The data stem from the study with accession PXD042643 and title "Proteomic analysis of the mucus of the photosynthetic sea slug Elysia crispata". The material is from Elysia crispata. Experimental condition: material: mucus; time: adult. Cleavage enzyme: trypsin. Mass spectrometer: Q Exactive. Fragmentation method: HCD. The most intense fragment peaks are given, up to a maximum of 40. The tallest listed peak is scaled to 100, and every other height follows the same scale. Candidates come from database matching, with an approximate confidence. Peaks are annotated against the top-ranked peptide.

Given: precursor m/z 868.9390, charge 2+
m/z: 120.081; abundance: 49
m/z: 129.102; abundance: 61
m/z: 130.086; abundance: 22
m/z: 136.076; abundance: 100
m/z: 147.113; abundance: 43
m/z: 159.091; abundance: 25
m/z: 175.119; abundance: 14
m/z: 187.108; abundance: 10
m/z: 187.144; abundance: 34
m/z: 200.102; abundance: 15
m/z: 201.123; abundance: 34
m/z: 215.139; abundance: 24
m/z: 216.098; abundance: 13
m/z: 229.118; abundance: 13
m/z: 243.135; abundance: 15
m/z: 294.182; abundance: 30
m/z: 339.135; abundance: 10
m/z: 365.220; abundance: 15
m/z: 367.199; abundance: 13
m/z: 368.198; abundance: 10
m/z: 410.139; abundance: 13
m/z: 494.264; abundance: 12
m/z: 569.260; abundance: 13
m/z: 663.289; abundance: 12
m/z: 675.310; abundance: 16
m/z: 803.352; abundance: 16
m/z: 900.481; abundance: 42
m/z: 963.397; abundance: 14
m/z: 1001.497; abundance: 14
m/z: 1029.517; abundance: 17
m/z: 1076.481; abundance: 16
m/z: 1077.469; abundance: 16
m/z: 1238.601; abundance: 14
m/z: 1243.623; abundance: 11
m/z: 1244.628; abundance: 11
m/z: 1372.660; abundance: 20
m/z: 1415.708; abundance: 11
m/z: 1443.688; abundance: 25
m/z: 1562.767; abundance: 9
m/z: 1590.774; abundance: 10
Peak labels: 147.113 is y1 | 294.182 is y2 | 365.220 is y3 | 494.264 is y4 | 229.118 is b2 | 1001.497 is b9 | 1243.623 is b11 | 1372.660 is b12 | 1443.688 is b13 | 1590.774 is b14 | 129.102 is y1-H2O | 130.086 is y1-NH3 | 201.123 is a2 | 1415.708 is a13 | 1562.767 is a14 | 120.081 is imm(F) | 1244.628 is b11 M+1
Candidates:
1. DISEVTRAELEEAFK: 90%
Elemental formula: C75H121N19O28
Mass error: +0.3 ppm
Backbone bonds with an ion: 6 of 14
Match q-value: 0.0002
Protein match: EF-hand domain-containing protein (RRG08_002247, A0AAE1DCU5)
Neutral mass: 1735.863 Da
Residues whose order the peaks leave open: D1-I2, S3-E9, L10-E11